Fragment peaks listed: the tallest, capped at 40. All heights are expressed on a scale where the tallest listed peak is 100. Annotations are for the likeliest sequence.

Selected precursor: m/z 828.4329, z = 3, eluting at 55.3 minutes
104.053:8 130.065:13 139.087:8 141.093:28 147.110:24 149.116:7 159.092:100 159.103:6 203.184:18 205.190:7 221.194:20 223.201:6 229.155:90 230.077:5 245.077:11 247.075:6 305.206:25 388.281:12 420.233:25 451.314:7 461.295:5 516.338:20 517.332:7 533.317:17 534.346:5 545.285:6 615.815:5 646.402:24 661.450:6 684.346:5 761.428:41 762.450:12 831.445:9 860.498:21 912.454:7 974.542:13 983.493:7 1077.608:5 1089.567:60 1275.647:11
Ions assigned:
229.155: y2
661.450: y3
1077.608: y7
420.233: b1
533.317: b2
646.402: b3
761.428: b4
860.498: b5
974.542: b6
1089.567: b7
1275.647: b8
230.077: internal-ND
245.077: internal-DE
247.075: internal-MD
104.053: imm(M)
159.092: imm(W)
Suggested sequence: [iTRAQ8plex]-DLLDVNDWMDEATK[iTRAQ8plex]PL
Chance of being right: 0.99
Calculated monoisotopic mass: 2482.2875 Da
Error: -4.3 ppm
Cleavages seen: 11 of 15
Precursor neutral mass: 2482.277 Da
Cleavage: one end was not made by the enzyme

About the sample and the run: The biological material was derived from Penaeus vannamei. Experimental condition: material: hepatopancreas; treatment: white spot syndrome virus infection; time: 12 h post infection. Enzyme: trypsin. Spectra from Q Exactive HF.